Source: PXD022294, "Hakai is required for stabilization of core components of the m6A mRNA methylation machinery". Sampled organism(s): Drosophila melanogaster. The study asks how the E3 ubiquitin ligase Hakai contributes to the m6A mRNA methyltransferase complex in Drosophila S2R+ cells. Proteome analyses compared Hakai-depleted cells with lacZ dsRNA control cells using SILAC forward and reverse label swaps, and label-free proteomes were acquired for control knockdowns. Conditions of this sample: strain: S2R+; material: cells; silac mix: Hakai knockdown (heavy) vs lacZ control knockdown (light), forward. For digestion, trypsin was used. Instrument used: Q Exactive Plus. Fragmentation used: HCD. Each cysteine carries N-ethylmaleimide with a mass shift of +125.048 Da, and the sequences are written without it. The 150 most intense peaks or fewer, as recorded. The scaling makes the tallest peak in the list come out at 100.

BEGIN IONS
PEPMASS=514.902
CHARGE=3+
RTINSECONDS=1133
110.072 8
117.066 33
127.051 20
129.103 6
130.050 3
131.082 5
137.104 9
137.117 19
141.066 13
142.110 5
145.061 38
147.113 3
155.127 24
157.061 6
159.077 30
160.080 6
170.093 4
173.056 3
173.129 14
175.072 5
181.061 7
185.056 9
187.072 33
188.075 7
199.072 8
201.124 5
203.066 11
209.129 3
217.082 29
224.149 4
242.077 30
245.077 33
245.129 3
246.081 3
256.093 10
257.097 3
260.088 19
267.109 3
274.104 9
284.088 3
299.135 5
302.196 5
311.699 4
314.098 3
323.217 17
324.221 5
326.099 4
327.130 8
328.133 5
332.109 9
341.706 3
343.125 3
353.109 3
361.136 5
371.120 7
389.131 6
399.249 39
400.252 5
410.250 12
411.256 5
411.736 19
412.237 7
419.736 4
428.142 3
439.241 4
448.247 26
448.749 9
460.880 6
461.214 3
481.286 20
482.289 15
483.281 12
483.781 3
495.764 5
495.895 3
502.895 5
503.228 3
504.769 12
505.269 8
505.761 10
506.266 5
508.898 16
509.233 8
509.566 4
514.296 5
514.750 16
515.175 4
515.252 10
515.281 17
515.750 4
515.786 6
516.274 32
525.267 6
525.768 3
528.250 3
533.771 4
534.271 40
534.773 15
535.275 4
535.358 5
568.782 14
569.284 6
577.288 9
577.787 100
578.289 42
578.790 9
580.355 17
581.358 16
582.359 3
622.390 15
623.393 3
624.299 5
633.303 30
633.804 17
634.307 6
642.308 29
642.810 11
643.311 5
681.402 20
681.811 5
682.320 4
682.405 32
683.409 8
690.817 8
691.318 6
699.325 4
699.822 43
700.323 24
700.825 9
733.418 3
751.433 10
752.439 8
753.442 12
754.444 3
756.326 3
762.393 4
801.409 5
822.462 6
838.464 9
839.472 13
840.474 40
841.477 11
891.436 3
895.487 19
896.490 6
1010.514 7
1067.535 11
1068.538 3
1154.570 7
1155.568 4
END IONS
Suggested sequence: GSDESGDGSESK(+8)PFK(+8) 0.99
Chemical formula: C50[13C]12H95N13[15N]4O28; Theoretical neutral mass: 1541.6816 Da; Share of listed intensity explained: 60%; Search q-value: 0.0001; From protein: Asparagine--tRNA ligase, cytoplasmic (AsnRS, Q9V434); Taxon: Drosophila melanogaster; Order not shown by the fragments: none
Peak annotations: 577.787 y11 2+, 699.822 y13 2+, 578.289 y11 2+ M+1, 534.271 y10 2+, 399.249 y3, 145.061 b2, 117.066 a2, 245.077 int DE, 633.303 y12-H2O 2+, 242.077 b3-H2O, 642.308 y12 2+, 217.082 int ES, 448.247 y8 2+, 700.323 y13 2+ M+1, 155.127 y1, 127.051 b2-H2O, 137.117 y1-H2O, 260.088 b3, 895.487 y8, 633.804 y12-H2O 2+ M+1, 508.898 parent-H2O 3+, 534.773 y10 2+ M+1, 622.390 y5, 568.782 y11-H2O 2+, 642.810 y12 2+ M+1, 203.066 int SD, 1067.535 y10, 256.093 int ESG-H2O, 751.433 y6, 505.761 y9 2+, 700.825 y13 2+ M+2, 578.790 y11 2+ M+2, 838.464 y7, 274.104 int ESG, 185.056 int SD-H2O, 448.749 y8 2+ M+1, 332.109 int SDE, 199.072 int ES-H2O, 690.817 y13-H2O 2+, 509.233 parent-H2O 3+ M+1, 752.439 y6 M+1, 371.120 b4-H2O, 1154.570 y11, 1010.514 y9, 691.318 y13-H2O 2+ M+1, 634.307 y12-H2O 2+ M+2, 389.131 b4, 525.267 y10-H2O 2+, 896.490 y8 M+1, 569.284 y11-H2O 2+ M+1, 506.266 y9 2+ M+1, 175.072 int SD-CO, 400.252 y3 M+1, 302.196 y2, 643.311 y12 2+ M+2, 361.136 a4, 535.358 y4, 535.275 y10 2+ M+2, 311.699 y5 2+, 1155.568 y11 M+1, 509.566 parent-H2O 3+ M+2, 224.149 int SK(+8), 439.241 y8-H2O 2+, 419.736 y7 2+, 314.098 int SDE-H2O, 245.129 int PF, 246.081 int DE M+1, 733.418 y6-H2O, 173.056 int GD, 257.097 int ESG-H2O M+1, 525.768 y10-H2O 2+ M+1, 623.393 y5 M+1, 495.895 y14 3+, 1068.538 y10 M+1